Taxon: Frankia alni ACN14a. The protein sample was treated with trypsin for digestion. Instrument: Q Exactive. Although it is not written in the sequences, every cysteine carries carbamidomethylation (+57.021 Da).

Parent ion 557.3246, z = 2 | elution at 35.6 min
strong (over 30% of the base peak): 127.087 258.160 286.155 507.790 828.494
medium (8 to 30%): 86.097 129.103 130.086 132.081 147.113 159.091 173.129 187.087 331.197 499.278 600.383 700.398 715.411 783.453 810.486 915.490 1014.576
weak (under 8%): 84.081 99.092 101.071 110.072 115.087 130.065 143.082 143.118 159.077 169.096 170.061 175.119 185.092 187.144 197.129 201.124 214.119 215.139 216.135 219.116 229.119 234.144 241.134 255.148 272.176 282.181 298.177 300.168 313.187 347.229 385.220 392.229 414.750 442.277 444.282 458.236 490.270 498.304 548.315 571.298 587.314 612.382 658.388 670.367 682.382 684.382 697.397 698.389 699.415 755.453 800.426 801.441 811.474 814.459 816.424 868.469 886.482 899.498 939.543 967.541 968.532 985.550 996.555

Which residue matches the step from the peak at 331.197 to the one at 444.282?
For a gap of 113.085, the match is leucine or isoleucine (L/I), with residue mass 113.084.

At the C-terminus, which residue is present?
K = lysine.

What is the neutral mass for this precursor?
Mass (neutral) 1112.635 Da, computed as (m/z − 1.00728) × 2.

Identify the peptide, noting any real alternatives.
VWLDRLPSK (high, 99%)

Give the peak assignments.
{"84.081": "imm. K-NH3", "86.097": "imm. L/I", "129.103": "y1-H2O", "130.086": "y1-NH3", "147.113": "y1", "159.091": "imm. W", "185.092": "internal PS", "201.124": "internal LD-CO", "216.135": "y2-H2O", "229.119": "internal LD", "234.144": "y2", "258.160": "a2", "286.155": "b2", "298.177": "internal LPS", "313.187": "y3-H2O", "331.197": "y3", "385.220": "internal LDR", "392.229": "b6²⁺", "414.750": "y7²⁺", "444.282": "y4", "498.304": "internal LDRL", "499.278": "y8-NH3²⁺", "507.790": "y8²⁺", "548.315": "p-H2O²⁺", "571.298": "internal WLDR", "600.383": "y5", "670.367": "b5", "697.397": "y6-H2O", "698.389": "y6-NH3", "715.411": "y6", "755.453": "a6", "783.453": "b6", "810.486": "y7-H2O", "811.474": "y7-NH3", "828.494": "y7", "939.543": "a8", "967.541": "b8", "996.555": "y8-H2O", "1014.576": "y8"}

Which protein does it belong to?
Amidohydrolase-related domain-containing protein (FRAAL3131, Q0RL30), residues 6 to 14.

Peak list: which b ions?
b2, b5, b6 and b8.